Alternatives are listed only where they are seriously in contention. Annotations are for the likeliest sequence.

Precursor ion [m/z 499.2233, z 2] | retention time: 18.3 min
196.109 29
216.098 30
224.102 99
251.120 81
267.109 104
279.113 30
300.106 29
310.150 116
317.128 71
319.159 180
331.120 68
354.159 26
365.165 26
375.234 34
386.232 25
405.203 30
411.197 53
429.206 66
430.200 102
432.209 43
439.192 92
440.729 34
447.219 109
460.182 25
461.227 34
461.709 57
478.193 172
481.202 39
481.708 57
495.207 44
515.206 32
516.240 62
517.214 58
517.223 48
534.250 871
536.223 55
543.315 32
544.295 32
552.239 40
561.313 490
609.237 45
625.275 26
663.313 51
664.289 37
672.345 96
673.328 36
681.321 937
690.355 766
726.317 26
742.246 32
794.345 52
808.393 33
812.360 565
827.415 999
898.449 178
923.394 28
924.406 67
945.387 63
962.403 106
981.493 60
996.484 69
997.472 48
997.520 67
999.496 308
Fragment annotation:
681.321	y6
534.250	y5
812.360	y7
319.159	y3
478.193	int FSQD
447.219	y4
317.128	b3
429.206	y4-H2O
516.240	y5-H2O
461.709	y8-H2O++
794.345	y7-H2O
663.313	y6-H2O
517.223	y5-NH3
664.289	y6-NH3
923.394	y8-NH3
Likeliest peptide: GQMFSQDGK
P(correct): 99%
Modifications: none | Elemental formula: C41H64N12O15S | Precursor mass error: -1.4 ppm | Explained intensity: 40% | Observed mass: 996.432 Da

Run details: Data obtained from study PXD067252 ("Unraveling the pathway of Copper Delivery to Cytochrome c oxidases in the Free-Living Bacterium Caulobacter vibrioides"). Organism of origin: Caulobacter vibrioides NA1000. Sample details: strain: NA1000; material: whole cells. Proteolytic enzyme: trypsin. The mass spectrometer was timsTOF Pro.